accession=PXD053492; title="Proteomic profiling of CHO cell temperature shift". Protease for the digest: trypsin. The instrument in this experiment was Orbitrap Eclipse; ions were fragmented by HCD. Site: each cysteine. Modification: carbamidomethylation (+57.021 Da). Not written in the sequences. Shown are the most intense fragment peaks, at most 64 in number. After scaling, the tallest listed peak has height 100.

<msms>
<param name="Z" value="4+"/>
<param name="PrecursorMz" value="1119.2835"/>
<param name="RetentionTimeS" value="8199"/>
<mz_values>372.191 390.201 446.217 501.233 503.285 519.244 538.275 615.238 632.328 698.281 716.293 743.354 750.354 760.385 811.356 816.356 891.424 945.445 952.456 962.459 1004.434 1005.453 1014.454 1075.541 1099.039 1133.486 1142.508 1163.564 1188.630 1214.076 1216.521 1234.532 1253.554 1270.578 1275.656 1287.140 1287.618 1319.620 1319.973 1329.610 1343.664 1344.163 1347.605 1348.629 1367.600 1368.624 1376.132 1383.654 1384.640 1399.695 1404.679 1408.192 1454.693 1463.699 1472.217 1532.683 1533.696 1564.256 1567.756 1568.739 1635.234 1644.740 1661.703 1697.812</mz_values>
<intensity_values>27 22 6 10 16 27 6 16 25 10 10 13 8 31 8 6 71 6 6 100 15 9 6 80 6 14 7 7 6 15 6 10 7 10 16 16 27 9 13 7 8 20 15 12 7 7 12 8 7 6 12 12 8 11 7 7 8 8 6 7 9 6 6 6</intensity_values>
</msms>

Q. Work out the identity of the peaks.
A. 962.459 (y8) | 1075.541 (y9) | 891.424 (y7) | 760.385 (y6) | 372.191 (b3-H2O) | 519.244 (b4) | 632.328 (y5) | 390.201 (b3) | 1344.163 (y22++ M+1) | 503.285 (y4) | 1275.656 (y11) | 1287.140 (y21++) | 615.238 (int. PDSWE) | 1347.605 (b11) | 1004.434 (b8) | 1133.486 (b9) | 743.354 (y6-NH3) | 1404.679 (y12) | 1234.532 (b10) | 501.233 (b4-H2O) | 1635.234 (b27-NH3++) | 1319.620 (a11) | 1564.256 (y26++) | 1343.664 (y22++) | 1533.696 (b13 M+1) | 1329.610 (b11-H2O) | 1532.683 (b13) | 945.445 (y8-NH3) | 1216.521 (b10-H2O) | 446.217 (y7++) | 538.275 (y9++) | 1188.630 (y10) | 1567.756 (y13)

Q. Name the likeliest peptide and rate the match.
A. EFLEPDSWETLGQQQLFTEEELKEYESIIAMQENELK (99%)

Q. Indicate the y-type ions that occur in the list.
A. y4, y5, y6, y7, y8, y9, y10, y11, y12, y13, y21, y22 and y26.

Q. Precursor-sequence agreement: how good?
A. Referenced to the computed m/z of 1119.2847, the error is -1.1 ppm.

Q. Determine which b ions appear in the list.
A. b3, b4, b8, b9, b10, b11 and b13.